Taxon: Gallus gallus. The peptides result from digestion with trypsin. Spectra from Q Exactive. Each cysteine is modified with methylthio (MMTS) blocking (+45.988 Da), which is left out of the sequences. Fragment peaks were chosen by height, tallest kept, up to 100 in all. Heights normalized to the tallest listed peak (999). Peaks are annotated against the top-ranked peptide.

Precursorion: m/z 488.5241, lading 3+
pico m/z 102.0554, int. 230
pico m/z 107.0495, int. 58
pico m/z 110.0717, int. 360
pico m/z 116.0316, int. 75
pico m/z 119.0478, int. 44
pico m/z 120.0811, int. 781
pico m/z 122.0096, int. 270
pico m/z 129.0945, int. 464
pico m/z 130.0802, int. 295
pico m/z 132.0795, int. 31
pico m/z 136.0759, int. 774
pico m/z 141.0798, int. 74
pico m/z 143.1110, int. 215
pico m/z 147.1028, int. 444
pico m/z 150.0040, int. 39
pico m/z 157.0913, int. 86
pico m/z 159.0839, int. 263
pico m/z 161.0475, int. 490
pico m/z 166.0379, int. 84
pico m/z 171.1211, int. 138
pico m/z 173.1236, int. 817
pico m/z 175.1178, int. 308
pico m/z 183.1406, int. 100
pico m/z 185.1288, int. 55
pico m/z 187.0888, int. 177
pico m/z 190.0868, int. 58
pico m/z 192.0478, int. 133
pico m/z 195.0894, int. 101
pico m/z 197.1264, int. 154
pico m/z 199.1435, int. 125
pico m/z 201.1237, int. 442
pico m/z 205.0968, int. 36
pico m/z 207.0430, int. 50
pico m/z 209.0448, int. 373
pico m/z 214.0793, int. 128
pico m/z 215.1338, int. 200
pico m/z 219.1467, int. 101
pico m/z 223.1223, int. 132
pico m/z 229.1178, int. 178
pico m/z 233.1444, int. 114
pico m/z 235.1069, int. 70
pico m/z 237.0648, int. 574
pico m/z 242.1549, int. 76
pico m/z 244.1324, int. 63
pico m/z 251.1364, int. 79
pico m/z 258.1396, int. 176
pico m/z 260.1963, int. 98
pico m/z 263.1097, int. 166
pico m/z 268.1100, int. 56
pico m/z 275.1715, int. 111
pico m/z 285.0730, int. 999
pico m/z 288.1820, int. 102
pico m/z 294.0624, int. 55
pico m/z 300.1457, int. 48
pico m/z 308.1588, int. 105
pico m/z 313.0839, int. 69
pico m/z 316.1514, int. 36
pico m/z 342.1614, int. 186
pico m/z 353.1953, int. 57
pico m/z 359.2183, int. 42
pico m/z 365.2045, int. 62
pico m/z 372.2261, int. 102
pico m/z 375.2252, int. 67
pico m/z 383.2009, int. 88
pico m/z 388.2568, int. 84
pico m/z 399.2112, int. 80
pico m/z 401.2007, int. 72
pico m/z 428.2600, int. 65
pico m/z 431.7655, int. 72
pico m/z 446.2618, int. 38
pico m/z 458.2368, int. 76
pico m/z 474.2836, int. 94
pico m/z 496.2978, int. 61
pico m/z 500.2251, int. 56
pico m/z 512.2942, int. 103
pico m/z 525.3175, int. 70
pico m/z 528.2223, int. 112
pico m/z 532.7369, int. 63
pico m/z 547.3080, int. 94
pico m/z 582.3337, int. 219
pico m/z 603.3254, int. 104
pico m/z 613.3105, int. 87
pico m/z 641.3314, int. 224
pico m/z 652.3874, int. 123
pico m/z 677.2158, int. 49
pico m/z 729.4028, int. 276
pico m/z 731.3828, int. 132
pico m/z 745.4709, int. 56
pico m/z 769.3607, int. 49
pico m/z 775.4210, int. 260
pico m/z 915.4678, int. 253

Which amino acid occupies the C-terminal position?
Lysine, symbol K.

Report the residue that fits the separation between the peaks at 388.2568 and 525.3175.
gap=137.0607; residue=histidine (H); residue mass=137.0589

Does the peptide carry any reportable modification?
No reportable modification.

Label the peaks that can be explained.
y(2) = 275.17, y(3) = 388.26, y(4) = 525.32, y(5) = 582.33, y(6) = 729.40, y(6)^2+ = 365.20, y(8) = 915.47, y(8)^2+ = 458.24, y(9)^2+ = 532.74, a(1) = 122.01, a(2) = 285.07, E immonium = 102.06, H immonium = 110.07, F immonium = 120.08, Y immonium = 136.08

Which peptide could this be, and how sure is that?
CYSCGEFGHIQK
P(correct): 99%
Runners-up: none

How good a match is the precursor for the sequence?
That is an error of +0.2 ppm, since the calculated m/z is 488.5240.